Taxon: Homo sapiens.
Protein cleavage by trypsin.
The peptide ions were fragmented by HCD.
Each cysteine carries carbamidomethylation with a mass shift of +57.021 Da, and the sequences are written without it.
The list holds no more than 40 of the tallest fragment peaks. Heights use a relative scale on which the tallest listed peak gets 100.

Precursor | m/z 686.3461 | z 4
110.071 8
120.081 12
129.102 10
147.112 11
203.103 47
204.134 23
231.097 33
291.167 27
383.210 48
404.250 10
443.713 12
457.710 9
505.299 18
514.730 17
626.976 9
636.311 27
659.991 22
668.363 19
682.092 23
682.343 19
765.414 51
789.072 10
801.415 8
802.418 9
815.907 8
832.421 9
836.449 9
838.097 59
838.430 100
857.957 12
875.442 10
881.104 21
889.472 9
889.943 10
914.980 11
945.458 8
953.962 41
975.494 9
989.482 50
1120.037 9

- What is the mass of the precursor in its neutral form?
  2741.355 Da; that is (m/z − 1.00728) times 4.

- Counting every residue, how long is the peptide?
  Its length is 23 residues.

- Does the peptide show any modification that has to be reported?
  The answer is no.

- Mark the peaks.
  {"y1": 147.11, "y2": 204.13, "y3": 291.17, "y4": 404.25, "y5": 505.30, "y6": 668.36, "y7": 765.41, "y7^2": 383.21, "y8": 836.45, "y14^2": 801.42, "y15^2": 857.96, "y16^2": 914.98, "y20^3": 789.07, "y21^3": 838.10, "y22^3": 881.10, "b2": 231.10, "b7^2": 457.71, "b8^2": 514.73, "b13^2": 815.91, "b15^2": 953.96, "b15^3": 636.31, "b16^2": 989.48, "b16^3": 659.99, "y1-18": 129.10, "a2": 203.10, "p-17^4": 682.09, "H immonium": 110.07, "F immonium": 120.08, "p-17^4 iso1": 682.34, "y21^3 iso1": 838.43}

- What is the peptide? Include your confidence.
  TEFERNHNISRFVFEAPYTLSGK (very strong)

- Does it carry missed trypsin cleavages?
  2, namely after R5 and R11.

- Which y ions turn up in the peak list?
  y1, y2, y3, y4, y5, y6, y7, y8, y14, y15, y16, y20, y21 and y22.

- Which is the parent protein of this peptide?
  Dedicator of cytokinesis protein 11 (DOCK11, Q5JSL3), residues 1852 to 1874.